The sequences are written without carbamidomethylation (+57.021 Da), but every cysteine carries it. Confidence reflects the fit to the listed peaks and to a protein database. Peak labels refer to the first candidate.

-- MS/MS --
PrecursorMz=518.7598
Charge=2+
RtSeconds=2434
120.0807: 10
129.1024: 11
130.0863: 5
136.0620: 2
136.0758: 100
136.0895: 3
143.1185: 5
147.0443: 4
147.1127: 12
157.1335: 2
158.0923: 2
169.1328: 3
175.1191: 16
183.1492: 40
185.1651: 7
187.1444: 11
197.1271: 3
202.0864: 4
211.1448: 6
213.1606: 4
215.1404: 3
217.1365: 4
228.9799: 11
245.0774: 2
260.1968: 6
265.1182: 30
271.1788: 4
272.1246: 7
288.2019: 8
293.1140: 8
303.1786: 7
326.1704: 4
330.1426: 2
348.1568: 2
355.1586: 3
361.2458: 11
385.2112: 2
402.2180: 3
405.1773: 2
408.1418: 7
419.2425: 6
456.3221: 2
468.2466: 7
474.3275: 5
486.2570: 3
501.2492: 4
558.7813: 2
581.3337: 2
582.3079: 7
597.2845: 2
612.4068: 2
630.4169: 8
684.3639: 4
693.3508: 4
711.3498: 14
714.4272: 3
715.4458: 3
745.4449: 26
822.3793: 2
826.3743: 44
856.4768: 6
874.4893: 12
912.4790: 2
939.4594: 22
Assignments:
136.0758 Y immonium
158.0923 y1-17
175.1191 y1
183.1492 a2
211.1448 b2
245.0774 DE internal
265.1182 EY-28 internal
271.1788 y2-17
288.2019 y2
293.1140 EY internal
326.1704 b3
402.2180 y3-17
405.1773 y6-17^2
408.1418 DEY internal
419.2425 y3
582.3079 y4
711.3498 y5
826.3743 y6
939.4594 y7
Best match: PIDEYMIR [near certain, 99%]
PTMs: none; Molecular formula: C46H73N11O14S; Calculated monoisotopic mass: 1035.5059 Da; Precursor mass error: -0.8 ppm; Matched intensity: 57%; Bonds covered: 7 of 7; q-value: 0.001; Precursor neutral mass: 1035.505 Da; Cleavage: one end was not made by the enzyme; Residues whose order the peaks leave open: none

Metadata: Recorded for this sample: organism: Metallosphaera javensis; material: whole cells; treatment: none (host monoculture). Protein digestion was performed with trypsin. Data were collected with HCD fragmentation on Orbitrap Exploris 480.